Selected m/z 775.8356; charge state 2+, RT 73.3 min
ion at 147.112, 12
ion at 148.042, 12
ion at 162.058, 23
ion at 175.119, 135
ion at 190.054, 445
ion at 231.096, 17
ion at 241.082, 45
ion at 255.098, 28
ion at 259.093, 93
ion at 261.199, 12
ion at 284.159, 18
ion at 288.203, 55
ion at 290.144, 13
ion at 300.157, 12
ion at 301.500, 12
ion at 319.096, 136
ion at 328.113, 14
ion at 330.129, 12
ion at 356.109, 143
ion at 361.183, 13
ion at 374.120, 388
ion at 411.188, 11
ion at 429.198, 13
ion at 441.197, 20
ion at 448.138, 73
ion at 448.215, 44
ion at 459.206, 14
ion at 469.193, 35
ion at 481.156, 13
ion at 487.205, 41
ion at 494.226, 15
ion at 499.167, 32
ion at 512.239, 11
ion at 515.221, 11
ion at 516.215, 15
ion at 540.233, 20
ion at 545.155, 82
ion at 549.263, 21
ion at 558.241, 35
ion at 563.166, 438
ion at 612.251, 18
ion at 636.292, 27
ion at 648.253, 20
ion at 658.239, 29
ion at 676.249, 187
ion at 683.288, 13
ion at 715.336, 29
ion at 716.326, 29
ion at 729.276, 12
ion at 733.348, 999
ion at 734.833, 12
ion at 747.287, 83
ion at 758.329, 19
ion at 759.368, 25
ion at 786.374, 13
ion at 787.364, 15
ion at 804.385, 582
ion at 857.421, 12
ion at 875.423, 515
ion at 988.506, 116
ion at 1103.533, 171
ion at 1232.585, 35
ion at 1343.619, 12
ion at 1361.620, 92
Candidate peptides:
1. (ac)-M(ox)EEDLAAPSTSADR, probability 99%
Theoretical neutral mass: 1549.6566 Da
Matched intensity: 93%
Backbone bonds with an ion: 13 of 13
Order not shown by the fragments: none
Peak assignments: 162.058 a1 | 175.119 y1 | 190.054 b1 | 231.096 internal-EE-28 | 241.082 internal-EE-18 | 255.098 b2-64 | 259.093 internal-EE | 290.144 y2 | 300.157 internal-DLA | 319.096 b2 | 356.109 internal-EED-18 | 361.183 y3 | 374.120 internal-EED | 429.198 internal-EDLA | 448.138 b3 | 448.215 y4 | 487.205 internal-EEDL | 499.167 b4-64 | 545.155 b4-18 | 549.263 y5 | 563.166 b4 | 612.251 b5-64 | 636.292 y6 | 648.253 a5 | 658.239 b5-18 | 676.249 b5 | 683.288 b6-64 | 715.336 y7-18 | 716.326 y7-17 | 729.276 b6-18 | 733.348 y7 | 747.287 b6 | 786.374 y8-18 | 787.364 y8-17 | 804.385 y8 | 875.423 y9 | 988.506 y10 | 1103.533 y11 | 1232.585 y12 | 1343.619 y13-18 | 1361.620 y13

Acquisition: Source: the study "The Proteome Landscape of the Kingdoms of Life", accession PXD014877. Experimental condition: organism: Gallus gallus; fraction: high-pH fraction 7. Digestion of the proteins employed trypsin. Fragmentation was carried out by HCD, with Q Exactive as the instrument.